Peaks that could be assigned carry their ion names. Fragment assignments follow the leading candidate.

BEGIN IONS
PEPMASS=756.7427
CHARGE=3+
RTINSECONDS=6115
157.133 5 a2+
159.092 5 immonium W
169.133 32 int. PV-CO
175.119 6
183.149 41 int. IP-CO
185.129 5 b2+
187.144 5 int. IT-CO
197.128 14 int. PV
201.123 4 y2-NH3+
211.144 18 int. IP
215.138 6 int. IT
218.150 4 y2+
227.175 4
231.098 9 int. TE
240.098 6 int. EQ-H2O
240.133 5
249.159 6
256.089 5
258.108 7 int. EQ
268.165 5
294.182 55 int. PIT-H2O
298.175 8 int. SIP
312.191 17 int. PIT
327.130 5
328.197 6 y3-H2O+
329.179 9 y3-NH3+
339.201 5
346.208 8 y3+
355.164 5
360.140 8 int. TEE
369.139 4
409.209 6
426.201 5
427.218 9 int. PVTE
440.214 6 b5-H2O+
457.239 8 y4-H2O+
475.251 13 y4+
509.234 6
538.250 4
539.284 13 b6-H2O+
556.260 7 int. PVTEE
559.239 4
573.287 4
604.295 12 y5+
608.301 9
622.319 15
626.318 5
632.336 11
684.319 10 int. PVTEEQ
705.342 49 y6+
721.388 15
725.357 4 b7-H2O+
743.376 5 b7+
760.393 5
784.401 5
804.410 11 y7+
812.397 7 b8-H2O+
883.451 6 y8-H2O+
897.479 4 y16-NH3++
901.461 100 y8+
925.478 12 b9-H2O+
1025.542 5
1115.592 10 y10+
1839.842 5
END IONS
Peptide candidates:
#1 LADGTVWSIPITLPVTEEQAK	confident, 99%
Modifications: none
Chemical formula: C103H166N24O33
Calculated mass: 2267.2049 Da
Mass error: +0.6 ppm
Explained intensity: 79%
Cleavages seen: 10 of 20
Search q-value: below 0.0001
Taxon: Priestia megaterium
Measured neutral mass: 2267.206 Da

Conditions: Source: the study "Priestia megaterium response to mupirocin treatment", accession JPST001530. The sample is from Priestia megaterium NBRC 15308 = ATCC 14581. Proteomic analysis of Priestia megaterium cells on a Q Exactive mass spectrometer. Sample conditions: strain: NBRC 15308 (ATCC 14581). Proteins were proteolysed with trypsin. The peptides were measured on Q Exactive.